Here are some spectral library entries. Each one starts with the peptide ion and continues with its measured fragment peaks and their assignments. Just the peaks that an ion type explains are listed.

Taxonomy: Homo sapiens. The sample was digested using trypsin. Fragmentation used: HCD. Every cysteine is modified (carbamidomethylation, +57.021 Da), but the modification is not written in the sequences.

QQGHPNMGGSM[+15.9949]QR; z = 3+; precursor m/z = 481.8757
110.071; 9 <immonium H> / 167.092; 7 <int. GH-CO> / 175.118; 11 <y1> / 184.107; 9 <int. PN-CO> /
195.087; 12 <int. GH> / 212.102; 66 <int. PN> / 239.112; 42 <b2-H2O> / 240.097; 13 <b2-NH3> /
297.635; 8 <y5++> / 303.176; 15 <y2> / 322.646; 62 <b6-H2O++> / 386.215; 11 <y3-CH4SO> /
388.171; 11 <b7-H2O++> / 388.661; 14 <b7-NH3++> / 406.183; 44 <int. GHPN> / 433.193; 100 <b4-H2O> /
434.181; 66 <b4-NH3> / 450.212; 31 <y3> / 473.246; 14 <y4-CH4SO> / 497.214; 31 <y9++> /
530.265; 59 <y5-CH4SO> / 537.243; 17 <y4> / 587.287; 88 <y6-CH4SO> / 594.266; 57 <y5> /
645.269; 100 <b6-NH3> / 651.288; 89 <y6> / 718.324; 38 <y7-CH4SO> / 782.326; 19 <y7>
How sure: 0.99

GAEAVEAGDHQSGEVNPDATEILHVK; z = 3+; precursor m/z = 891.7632
110.071; 35 <immonium H> / 129.066; 70 <b2> / 201.086; 29 <int. AE> / 209.139; 18 <int. HV-CO> /
213.086; 35 <int. PD> / 237.134; 24 <int. HV> / 251.150; 27 <int. LH> / 258.109; 56 <b3> /
284.124; 26 <int. PDA> / 329.145; 78 <b4> / 383.241; 39 <y3> / 400.217; 11 <a5> /
428.214; 36 <b5> / 496.323; 47 <y4> / 609.407; 21 <y5> / 839.496; 27 <y7> /
910.536; 52 <y8> / 1025.562; 22 <y9> / 1122.611; 100 <y10> / 1152.500; 19 <b12> /
1236.657; 34 <y11> / 1338.552; 39 <b14> / 1437.622; 30 <b15>
How sure: 0.99

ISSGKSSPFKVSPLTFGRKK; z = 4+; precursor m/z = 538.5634
173.128; 78 <a2> / 201.123; 54 <b2> / 273.155; 10 <int. SGK> / 318.203; 24 <y5++> /
373.223; 23 <int. PFK> / 473.794; 35 <y8++> / 488.329; 32 <y4> / 517.316; 41 <y9++> /
603.325; 21 <b12++> / 630.887; 24 <y11++> / 635.400; 76 <y5> / 680.051; 27 <y19+++> /
680.389; 38 <y19+++ 13C> / 736.446; 95 <y6> / 752.950; 26 <y13++> / 796.457; 11 <y14++> /
839.980; 21 <y15++> / 840.482; 25 <y15++ 13C> / 849.528; 36 <y7> / 946.581; 100 <y8> /
1033.614; 69 <y9> / 1132.676; 30 <y10>
How sure: 0.99

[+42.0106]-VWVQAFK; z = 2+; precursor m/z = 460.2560
114.091; 100 <a1> / 120.081; 11 <immonium F> / 129.102; 11 <y1-H2O> / 130.086; 6 <y1-NH3> /
147.113; 14 <y1> / 159.092; 18 <immonium W> / 200.103; 4 <int. QA> / 228.134; 8 <int. VQ> /
258.161; 5 <int. WV-CO> / 286.156; 3 <int. WV> / 294.181; 17 <y2> / 299.171; 15 <int. VQA> /
300.171; 26 <a2> / 310.156; 7 <b2-H2O> / 328.166; 24 <b2> / 347.172; 4 <int. QAF> /
365.218; 25 <y3> / 381.202; 7 <y6-NH3++> / 414.213; 6 <int. WVQ> / 427.234; 6 <b3> /
446.240; 2 <int. VQAF> / 475.267; 7 <y4-H2O> / 476.249; 11 <y4-NH3> / 485.250; 7 <int. WVQA> /
493.277; 24 <y4> / 555.296; 3 <b4> / 592.345; 83 <y5> / 626.327; 2 <b5> /
761.396; 3 <y6-NH3> / 778.424; 58 <y6>
How sure: 0.99

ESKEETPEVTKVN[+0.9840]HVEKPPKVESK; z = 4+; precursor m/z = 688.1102
129.102; 7 <y1-H2O> / 234.144; 6 <y2> / 392.731; 5 <y7++> / 456.777; 2 <y8++> /
474.219; 1 <b4> / 574.323; 1 <y15+++> / 634.090; 4 <y22++++> / 634.343; 5 <y22++++ 13C> /
639.363; 2 <y11++> / 655.850; 7 <y23++++> / 655.995; 3 <b17+++> / 656.100; 7 <y23++++ 13C> /
682.718; 2 <y18+++> / 683.048; 3 <y18+++ 13C> / 683.608; 70 <prec-H2O++++> / 683.858; 100 <prec-NH3++++> /
684.109; 83 <prec-NH3++++ 13C> / 704.308; 1 <b6> / 716.393; 2 <y19+++> / 736.860; 1 <b13++> /
746.411; 2 <y13++> / 759.407; 2 <y20+++> / 759.743; 3 <y20+++ 13C> / 784.455; 6 <y7> /
802.421; 7 <y21+++> / 810.460; 2 <y14++> / 839.434; 4 <b22+++> / 845.124; 2 <y22+++> /
860.982; 4 <y15++> / 868.444; 2 <b23+++> / 910.511; 2 <y16++> / 912.399; 1 <b8-H2O> /
919.440; 2 <b16++> / 930.398; 1 <b8> / 983.489; 2 <b17++>
How sure: 0.99

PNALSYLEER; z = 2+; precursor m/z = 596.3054
158.092; 4 <y1-NH3> / 175.119; 6 <y1> / 184.108; 5 <a2> / 212.103; 45 <b2> /
283.140; 52 <b3> / 304.160; 9 <y2> / 368.229; 4 <a4> / 396.224; 6 <b4> /
433.204; 4 <y3> / 546.288; 7 <y4> / 628.311; 4 <b6-H2O> / 709.350; 23 <y5> /
796.383; 100 <y6> / 909.467; 36 <y7> / 980.504; 44 <y8> / 1094.549; 30 <y9>
How sure: 0.99